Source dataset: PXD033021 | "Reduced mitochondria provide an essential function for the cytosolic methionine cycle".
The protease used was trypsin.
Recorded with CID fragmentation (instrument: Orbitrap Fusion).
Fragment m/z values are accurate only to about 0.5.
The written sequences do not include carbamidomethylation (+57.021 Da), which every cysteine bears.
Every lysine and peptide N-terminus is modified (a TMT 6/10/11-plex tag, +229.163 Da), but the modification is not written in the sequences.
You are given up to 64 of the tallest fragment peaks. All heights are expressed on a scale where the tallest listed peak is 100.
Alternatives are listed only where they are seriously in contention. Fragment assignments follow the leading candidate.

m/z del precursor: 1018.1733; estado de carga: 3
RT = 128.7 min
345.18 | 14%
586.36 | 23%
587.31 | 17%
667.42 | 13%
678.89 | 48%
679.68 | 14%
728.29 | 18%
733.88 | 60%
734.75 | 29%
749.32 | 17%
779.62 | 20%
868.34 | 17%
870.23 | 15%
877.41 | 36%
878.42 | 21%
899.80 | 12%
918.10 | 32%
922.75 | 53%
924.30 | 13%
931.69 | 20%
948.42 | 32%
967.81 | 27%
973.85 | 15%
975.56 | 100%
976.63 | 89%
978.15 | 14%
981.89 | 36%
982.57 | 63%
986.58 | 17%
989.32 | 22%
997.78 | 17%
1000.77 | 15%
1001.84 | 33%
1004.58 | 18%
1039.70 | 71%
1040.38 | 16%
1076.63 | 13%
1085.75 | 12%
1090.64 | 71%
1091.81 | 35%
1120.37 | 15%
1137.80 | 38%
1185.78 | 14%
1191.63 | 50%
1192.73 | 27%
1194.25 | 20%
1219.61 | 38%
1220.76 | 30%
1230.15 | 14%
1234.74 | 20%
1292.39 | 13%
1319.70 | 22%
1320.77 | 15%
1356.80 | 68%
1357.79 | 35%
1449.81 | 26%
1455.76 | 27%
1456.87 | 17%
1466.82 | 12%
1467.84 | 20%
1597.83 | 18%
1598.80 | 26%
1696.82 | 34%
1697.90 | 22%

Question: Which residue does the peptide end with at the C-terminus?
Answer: It is arginine (R).

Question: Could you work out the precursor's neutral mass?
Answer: It is 3051.498 Da, since (m/z − 1.00728) × 3 gives that value.

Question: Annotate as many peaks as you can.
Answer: y9 at 975.56; y10 +D at 1090.64; y11 +E at 1219.61; y12 +H at 1356.80; y12²⁺ at 678.89; y13 +V at 1455.76; y13²⁺ at 728.29; y16²⁺ +QFM at 931.69; y17²⁺ +D at 989.32; b1 +D at 345.18; b3 +LQ at 586.36; b4 +Y at 749.32; b5 +Q at 877.41; b6 +A at 948.42; b7 +Q at 1076.63; b8 +D at 1191.63; b9 +Q at 1319.70; b10 +F at 1466.82; b10²⁺ at 733.88; b11 +M at 1597.83; b12 +V at 1696.82; b14²⁺ +HE at 981.89; b15²⁺ +D at 1039.70; b17²⁺ +PV at 1137.80; b18²⁺ +L at 1194.25; y10+i at 1091.81; b8+i at 1192.73; y11+i at 1220.76; b9+i at 1320.77; y12+i at 1357.79; y13+i at 1456.87; b12+i at 1697.90

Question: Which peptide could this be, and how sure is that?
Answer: DLQYQAQDQFMVHEDPVLATAFTR [secure]

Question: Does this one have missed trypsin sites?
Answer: No site was missed.

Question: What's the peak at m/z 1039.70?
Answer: mz=1039.70; ion=b15²⁺; description=the first 15 residues (DLQYQAQDQFMVHED), charge 2+